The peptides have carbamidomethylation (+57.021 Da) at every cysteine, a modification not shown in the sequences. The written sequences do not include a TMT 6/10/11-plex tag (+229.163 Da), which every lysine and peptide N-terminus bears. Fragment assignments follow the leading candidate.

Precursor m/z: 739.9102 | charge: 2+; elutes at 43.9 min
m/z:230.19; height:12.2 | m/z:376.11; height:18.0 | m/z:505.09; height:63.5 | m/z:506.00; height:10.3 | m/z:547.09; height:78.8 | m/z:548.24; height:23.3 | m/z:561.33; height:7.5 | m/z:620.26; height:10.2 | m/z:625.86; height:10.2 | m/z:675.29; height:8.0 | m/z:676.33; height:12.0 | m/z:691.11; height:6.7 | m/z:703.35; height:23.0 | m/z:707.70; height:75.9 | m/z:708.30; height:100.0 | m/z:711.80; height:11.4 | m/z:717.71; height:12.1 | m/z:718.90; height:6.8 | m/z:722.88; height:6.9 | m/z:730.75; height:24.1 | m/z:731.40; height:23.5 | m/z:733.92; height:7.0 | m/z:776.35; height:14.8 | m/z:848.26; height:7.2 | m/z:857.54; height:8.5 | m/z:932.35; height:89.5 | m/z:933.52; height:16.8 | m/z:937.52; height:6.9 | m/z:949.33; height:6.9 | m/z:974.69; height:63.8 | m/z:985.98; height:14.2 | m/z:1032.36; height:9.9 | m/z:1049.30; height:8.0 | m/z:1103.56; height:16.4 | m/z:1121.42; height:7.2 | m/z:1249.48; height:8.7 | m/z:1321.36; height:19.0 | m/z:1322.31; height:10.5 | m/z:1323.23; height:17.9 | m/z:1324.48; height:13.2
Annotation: 376.11 -> y1 +K, 505.09 -> y2 +E, 620.26 -> y3 +D, 776.35 -> y5 +GV, 932.35 -> y7 +GV, 547.09 -> b3 +TTD, 703.35 -> b5 +GV, 974.69 -> b8 +GVD, 1103.56 -> b9 +E, 675.29 -> a5, 730.75 -> precursor-H2O 2+, 506.00 -> y2 M+1, 548.24 -> b3 M+1, 933.52 -> y7 M+1
Suggested sequence: TTDGVGVDEK - 98%
Formula: C57[13C]8H109N13[15N]2O23; Calculated monoisotopic mass: 1477.8030 Da; Intensity explained: 52%; Backbone bonds with an ion: 5 of 9; Order not fixed by the main ion series: T1-D3, G4-V5, G6-V7

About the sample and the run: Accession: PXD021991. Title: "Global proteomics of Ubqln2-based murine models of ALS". Organisms in this study: Homo sapiens and Mus musculus. The sample: material: hippocampus; tmt channels: Ubqln2 knockout and wild type littermates mixed; method: TMT10-plex SPS-MS3, Orbitrap Fusion; fraction: 7. Digestion of the proteins employed trypsin. The technique used to fragment the peptides was CID. Fragment m/z values are accurate only to about 0.5.